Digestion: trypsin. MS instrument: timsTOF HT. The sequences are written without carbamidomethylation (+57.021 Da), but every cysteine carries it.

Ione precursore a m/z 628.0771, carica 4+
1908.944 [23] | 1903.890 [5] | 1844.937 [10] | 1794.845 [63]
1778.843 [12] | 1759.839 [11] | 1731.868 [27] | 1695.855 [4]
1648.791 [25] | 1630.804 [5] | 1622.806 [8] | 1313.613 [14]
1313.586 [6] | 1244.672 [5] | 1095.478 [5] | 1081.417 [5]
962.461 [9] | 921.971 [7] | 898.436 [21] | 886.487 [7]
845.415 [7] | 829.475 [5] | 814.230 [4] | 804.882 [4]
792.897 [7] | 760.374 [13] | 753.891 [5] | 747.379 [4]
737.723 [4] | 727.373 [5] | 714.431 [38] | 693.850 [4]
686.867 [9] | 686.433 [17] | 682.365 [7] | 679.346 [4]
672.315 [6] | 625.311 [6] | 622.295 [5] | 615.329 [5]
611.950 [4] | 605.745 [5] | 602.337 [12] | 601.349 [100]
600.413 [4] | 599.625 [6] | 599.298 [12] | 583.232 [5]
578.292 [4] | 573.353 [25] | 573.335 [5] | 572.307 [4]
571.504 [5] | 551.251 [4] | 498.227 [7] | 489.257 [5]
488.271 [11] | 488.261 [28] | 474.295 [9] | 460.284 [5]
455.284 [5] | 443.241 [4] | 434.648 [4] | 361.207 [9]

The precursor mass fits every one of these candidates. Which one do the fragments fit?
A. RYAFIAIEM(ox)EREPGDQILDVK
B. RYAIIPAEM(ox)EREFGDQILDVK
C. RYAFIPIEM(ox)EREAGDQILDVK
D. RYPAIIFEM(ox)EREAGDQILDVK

D

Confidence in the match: confident
Fragment matches:
y3	361.207
y4	474.295
b4	488.261
a5	573.353
y15^3	599.298
b5	601.349
b10-NH3^2	625.311
b17^3	679.346
a6	686.433
y12^2	686.867
b6	714.431
y13^2	760.374
y15^2	898.436
b13	1622.806
y14-H2O	1630.804
y14	1648.791
y15-CH4SO	1731.868
y15-NH3	1778.843
b15	1794.845
y16-CH4SO	1844.937
y16	1908.944